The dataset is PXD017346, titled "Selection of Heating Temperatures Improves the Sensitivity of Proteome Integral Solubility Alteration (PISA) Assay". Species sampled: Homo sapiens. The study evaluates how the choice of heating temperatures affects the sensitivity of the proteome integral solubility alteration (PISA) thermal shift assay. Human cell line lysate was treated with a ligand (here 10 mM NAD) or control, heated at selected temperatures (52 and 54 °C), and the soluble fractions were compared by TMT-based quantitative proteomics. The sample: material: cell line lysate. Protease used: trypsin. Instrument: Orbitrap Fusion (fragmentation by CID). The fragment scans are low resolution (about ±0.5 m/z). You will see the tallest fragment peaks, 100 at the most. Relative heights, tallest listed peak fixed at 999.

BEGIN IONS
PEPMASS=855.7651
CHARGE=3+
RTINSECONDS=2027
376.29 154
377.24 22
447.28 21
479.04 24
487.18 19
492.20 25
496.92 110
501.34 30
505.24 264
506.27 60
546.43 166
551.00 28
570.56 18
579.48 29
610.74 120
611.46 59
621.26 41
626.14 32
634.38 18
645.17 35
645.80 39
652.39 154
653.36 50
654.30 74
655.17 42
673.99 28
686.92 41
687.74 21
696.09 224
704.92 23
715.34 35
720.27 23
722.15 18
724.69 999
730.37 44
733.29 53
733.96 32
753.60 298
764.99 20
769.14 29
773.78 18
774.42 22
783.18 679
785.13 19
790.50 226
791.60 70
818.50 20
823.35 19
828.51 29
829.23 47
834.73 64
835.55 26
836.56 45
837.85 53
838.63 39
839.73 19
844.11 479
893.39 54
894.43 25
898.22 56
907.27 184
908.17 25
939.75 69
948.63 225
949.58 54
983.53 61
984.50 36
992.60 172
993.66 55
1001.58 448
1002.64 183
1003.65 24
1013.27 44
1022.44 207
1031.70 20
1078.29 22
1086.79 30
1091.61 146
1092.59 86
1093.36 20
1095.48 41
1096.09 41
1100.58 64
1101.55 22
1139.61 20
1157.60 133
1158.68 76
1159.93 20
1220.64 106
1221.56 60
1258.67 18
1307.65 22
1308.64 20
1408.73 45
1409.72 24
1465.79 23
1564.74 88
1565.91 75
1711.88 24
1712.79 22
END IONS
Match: (tmt)-GDAGAEYVVESTGVFTTM(ox)EK(tmt) (0.99)
Protein's organism: Homo sapiens | Residues the ladder does not order: G1-E6
Ions assigned: 376.29 [y1], 505.24 [y2], 652.39 [y3], 753.60 [y4], 1001.58 [y6], 501.34 [y6^2], 1100.58 [y7], 1157.60 [y8], 1258.67 [y9], 730.37 [b6], 893.39 [b7], 992.60 [b8], 496.92 [b8^2], 1091.61 [b9], 546.43 [b9^2], 1220.64 [b10], 610.74 [b10^2], 1307.65 [b11], 1408.73 [b12], 704.92 [b12^2], 1465.79 [b13], 1564.74 [b14], 783.18 [b14^2], 1711.88 [b15], 907.27 [b16^2], 836.56 [y5-H2O], 696.09 [b12-H2O^2], 724.69 [b13-H2O^2], 948.63 [b17-H2O^2], 1022.44 [b18-H2O^2 or b18-NH3^2], 506.27 [y2 iso1], 653.36 [y3 iso1], 894.43 [b7 iso1], 993.66 [b8 iso1], 1002.64 [y6 iso1], 1092.59 [b9 iso1], 1101.55 [y7 iso1], 1158.68 [y8 iso1], 1221.56 [b10 iso1], 1308.64 [b11 iso1], 1409.72 [b12 iso1], 1565.91 [b14 iso1], 1712.79 [b15 iso1]